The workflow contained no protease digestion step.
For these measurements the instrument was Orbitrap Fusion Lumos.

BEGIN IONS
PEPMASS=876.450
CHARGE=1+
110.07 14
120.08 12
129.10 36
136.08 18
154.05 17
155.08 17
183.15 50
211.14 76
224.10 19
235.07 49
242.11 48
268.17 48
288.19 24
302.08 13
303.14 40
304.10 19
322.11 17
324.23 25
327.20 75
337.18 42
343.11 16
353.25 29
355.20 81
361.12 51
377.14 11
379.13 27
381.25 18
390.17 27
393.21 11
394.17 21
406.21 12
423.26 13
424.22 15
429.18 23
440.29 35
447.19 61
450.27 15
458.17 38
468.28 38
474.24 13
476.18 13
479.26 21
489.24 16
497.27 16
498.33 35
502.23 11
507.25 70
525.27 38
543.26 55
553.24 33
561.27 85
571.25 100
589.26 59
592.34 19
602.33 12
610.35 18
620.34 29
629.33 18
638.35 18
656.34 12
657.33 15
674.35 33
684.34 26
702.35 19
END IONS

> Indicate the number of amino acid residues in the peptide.
The peptide is 9 residues long.

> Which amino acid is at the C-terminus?
Valine, i.e. V.

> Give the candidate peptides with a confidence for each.
#1 SM(ox)SGPLIGV: secure, 99%

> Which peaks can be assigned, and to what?
288.19 is y3, 498.33 is y5, 235.07 is b2, 322.11 is b3, 379.13 is b4, 476.18 is b5, 589.26 is b6, 702.35 is b7, 361.12 is b4-H2O, 458.17 is b5-H2O, 525.27 is b6-CH4SO, 571.25 is b6-H2O, 638.35 is b7-CH4SO, 684.34 is b7-H2O, 561.27 is a6, 674.35 is a7, 224.10 is internal SGP-H2O, 242.11 is internal SGP, 268.17 is internal GPL, 324.23 is internal PLI, 355.20 is internal SGPL, 381.25 is internal GPLI

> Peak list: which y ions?
y3 and y5.

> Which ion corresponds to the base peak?
The annotation at m/z 571.25 is b6-H2O, which stands for the first 6 residues (SMSGPL), charge 1+ after loss of water.

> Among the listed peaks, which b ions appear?
b2, b3, b4, b5, b6 and b7.